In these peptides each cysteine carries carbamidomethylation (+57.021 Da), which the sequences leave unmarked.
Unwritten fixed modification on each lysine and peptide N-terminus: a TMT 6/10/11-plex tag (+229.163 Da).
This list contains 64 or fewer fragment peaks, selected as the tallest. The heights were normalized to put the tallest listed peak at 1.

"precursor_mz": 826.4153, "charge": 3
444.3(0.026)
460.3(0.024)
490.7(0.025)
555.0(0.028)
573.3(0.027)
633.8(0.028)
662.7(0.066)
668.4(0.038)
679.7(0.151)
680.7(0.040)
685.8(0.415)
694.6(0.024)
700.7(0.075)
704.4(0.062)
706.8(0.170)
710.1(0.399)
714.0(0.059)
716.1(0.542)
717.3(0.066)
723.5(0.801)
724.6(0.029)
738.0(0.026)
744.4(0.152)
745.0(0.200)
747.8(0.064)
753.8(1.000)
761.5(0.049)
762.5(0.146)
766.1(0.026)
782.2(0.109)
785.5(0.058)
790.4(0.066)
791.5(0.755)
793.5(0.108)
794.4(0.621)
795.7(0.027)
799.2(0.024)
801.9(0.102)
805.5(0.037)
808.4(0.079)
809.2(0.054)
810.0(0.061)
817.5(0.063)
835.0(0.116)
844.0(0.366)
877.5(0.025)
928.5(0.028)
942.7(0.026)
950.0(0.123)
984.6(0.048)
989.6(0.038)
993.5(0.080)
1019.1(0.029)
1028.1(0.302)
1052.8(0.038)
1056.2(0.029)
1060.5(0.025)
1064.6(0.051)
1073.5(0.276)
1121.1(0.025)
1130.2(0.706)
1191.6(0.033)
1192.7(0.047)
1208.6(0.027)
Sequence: IQHSITAQDHQPTPDSCIIS
Match confidence: very strong, 99%
Competing matches: -
Modified residues: only the fixed ones
Chemical formula: C102[13C]4H170N29[15N]O36S
Explained intensity: 52%
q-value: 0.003
Protein match: Nuclear transport factor 2 (NUTF2, P61970)
Species: Homo sapiens
Neutral mass: 2476.224 Da
Matched peaks: y7 = 791.5, y9 = 989.6, y12^2 = 685.8, b5 = 808.4, b11^2 = 745.0, b12^2 = 793.5, b13^2 = 844.0, b15^2 = 950.0, b16^2 = 993.5, b17^2 = 1073.5, b17^3 = 716.1, b18^2 = 1130.2, b18^3 = 753.8, b5-H2O = 790.4, b13-H2O^2 = 835.0

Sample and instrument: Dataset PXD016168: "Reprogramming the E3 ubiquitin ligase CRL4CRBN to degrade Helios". The biological material was derived from Homo sapiens. Proteins were cut into peptides with trypsin. Mass spectrometer: Orbitrap Fusion Lumos. Fragmentation method: CID. The fragment scans are low resolution (about ±0.5 m/z).